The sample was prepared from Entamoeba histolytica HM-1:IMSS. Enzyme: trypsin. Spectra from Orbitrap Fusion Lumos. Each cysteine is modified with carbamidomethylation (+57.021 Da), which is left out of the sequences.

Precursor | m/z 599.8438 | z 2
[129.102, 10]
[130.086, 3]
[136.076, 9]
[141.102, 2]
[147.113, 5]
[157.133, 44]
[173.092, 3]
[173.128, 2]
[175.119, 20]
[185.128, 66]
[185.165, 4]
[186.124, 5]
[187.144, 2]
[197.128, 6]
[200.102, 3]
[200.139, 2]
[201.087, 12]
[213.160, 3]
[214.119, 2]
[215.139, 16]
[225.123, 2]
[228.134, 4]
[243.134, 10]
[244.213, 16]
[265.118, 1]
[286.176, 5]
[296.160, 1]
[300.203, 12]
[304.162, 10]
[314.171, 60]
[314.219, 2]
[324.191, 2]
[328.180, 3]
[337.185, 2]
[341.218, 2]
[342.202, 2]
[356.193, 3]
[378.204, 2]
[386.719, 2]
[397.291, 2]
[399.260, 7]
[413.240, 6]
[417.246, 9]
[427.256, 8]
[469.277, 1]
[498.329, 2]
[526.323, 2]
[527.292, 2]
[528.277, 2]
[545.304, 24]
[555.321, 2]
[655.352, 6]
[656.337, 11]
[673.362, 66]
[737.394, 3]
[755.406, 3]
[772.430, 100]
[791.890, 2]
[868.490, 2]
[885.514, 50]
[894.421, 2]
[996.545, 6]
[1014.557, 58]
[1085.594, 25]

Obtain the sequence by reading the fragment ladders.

Taking the precursor at m/z 599.8438 with its charge of 2+, we get a neutral mass of 1197.673 Da.

y fragments, read from the C-terminus, starting with one water and one proton (19.018):
y1 175.119: +156.101 = R
y2 304.162: +129.043 = E
y3 417.246: +113.084 = L/I
y4 545.304: +128.058 = Q
y5 673.362: +128.058 = Q
y6 772.430: +99.068 = V
y7 885.514: +113.084 = L/I
y8 1014.557: +129.043 = E
y9 1085.594: +71.037 = A
From the last y ion to the intact peptide (MH+): 113.09 = L/I

b series, N-terminal residue first, counted from a proton (1.007):
b2 185.128: +184.121 = a gap that may be A + L/I (this step gives no order)
b3 314.171: +129.043 = E
b4 427.256: +113.085 = L/I
b5 526.323: +99.067 = V

Assigned peptide LAEIVQQIER, theoretical mass 1197.672 Da. The steps do not tell L from I, so the letters chosen there are not shown by the ladders.

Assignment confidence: high
Peak identities: 175.12 -> y1, 304.16 -> y2, 417.25 -> y3, 545.30 -> y4, 673.36 -> y5, 337.19 -> y5 2+, 772.43 -> y6, 386.72 -> y6 2+, 885.51 -> y7, 1014.56 -> y8, 1085.59 -> y9, 185.13 -> b2, 314.17 -> b3, 427.26 -> b4, 526.32 -> b5, 527.29 -> y4-H2O, 528.28 -> y4-NH3, 655.35 -> y5-H2O, 656.34 -> y5-NH3, 328.18 -> y5-H2O 2+, 755.41 -> y6-NH3, 378.20 -> y6-NH3 2+, 868.49 -> y7-NH3, 996.55 -> y8-H2O, 296.16 -> b3-H2O, 157.13 -> a2, 286.18 -> a3, 399.26 -> a4, 498.33 -> a5, 173.09 -> int. AE-CO, 185.17 -> int. IV-CO, 200.14 -> int. VQ-CO, 201.09 -> int. AE, 213.16 -> int. IV, 215.14 -> int. EI-CO, 225.12 -> int. EI-H2O, 228.13 -> int. VQ, 243.13 -> int. EI, 324.19 -> int. EIV-H2O, 341.22 -> int. IVQ, 342.20 -> int. EIV, 356.19 -> int. VQQ, 413.24 -> int. AEIV, 469.28 -> int. IVQQ